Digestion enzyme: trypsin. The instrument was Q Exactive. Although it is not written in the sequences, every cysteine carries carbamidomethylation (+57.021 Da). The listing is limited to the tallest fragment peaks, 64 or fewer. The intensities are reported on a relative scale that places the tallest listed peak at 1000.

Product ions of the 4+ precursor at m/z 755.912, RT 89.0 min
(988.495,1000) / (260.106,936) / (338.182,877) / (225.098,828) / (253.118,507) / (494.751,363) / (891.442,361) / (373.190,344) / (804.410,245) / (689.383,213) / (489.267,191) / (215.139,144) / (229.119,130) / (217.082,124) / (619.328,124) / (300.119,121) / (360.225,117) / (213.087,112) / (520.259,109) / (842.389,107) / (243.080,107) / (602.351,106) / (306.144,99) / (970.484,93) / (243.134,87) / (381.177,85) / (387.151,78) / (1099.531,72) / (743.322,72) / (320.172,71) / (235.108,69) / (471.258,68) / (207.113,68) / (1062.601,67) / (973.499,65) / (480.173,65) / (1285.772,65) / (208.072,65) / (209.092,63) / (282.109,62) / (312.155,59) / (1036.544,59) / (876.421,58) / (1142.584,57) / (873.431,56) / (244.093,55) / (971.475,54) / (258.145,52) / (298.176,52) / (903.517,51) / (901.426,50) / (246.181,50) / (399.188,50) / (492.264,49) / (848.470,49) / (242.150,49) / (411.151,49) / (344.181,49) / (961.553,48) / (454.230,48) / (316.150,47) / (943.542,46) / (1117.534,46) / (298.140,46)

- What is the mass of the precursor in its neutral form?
  M = (m/z − 1.00728) × 4 = 3019.619 Da.

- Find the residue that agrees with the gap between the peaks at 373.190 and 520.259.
  The step is 147.069; phenylalanine (F) has residue mass 147.068 and matches it.

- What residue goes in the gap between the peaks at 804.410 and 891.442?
  The spacing of 87.032 matches serine (S), whose residue mass is 87.032.

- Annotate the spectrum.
  * 246.181 = y2 +VK
* 360.225 = y3 +N
* 489.267 = y4 +E
* 602.351 = y5 +I
* 689.383 = y6 +S
* 804.410 = y7 +D
* 891.442 = y8 +S
* 988.495 = y9 +P
* 494.751 = y9 2+
* 1117.534 = y10 +E
* 260.106 = b2 +MQ
* 373.190 = b3 +I
* 520.259 = b4 +F
* 619.328 = b5 +V
* 848.470 = b7 +KT
* 961.553 = b8 +L
* 1062.601 = b9 +T
* 471.258 = y4-H2O
* 873.431 = y8-H2O
* 970.484 = y9-H2O
* 971.475 = y9-NH3
* 1099.531 = y10-H2O
* 243.080 = b2-NH3
* 943.542 = b8-H2O
* 492.264 = a4
* 215.139 = internal-TL
* 229.119 = internal-EV
* 242.150 = internal-QI
* 243.134 = internal-LE
* 244.093 = internal-EN
* 282.109 = internal-PSD-H2O
* 298.140 = internal-DSI-H2O
* 300.119 = internal-PSD
* 316.150 = internal-DSI
* 344.181 = internal-TLE
* 387.151 = internal-PSDS

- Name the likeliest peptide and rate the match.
  MQIFVKTLTGKTITLEVEPSDSIENVK
Match confidence: confident

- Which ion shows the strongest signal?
  The identity of the m/z 988.495 peak is y9: the last 9 residues (PSDSIENVK), charge 1+.

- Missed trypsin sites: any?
  Missed cleavages: 2; C-terminal to K6 and K11.

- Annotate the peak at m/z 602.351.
  m/z 602.351 is identified as y5, representing the last 5 residues (IENVK), charge 1+.

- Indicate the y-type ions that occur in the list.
  y2, y3, y4, y5, y6, y7, y8, y9 and y10.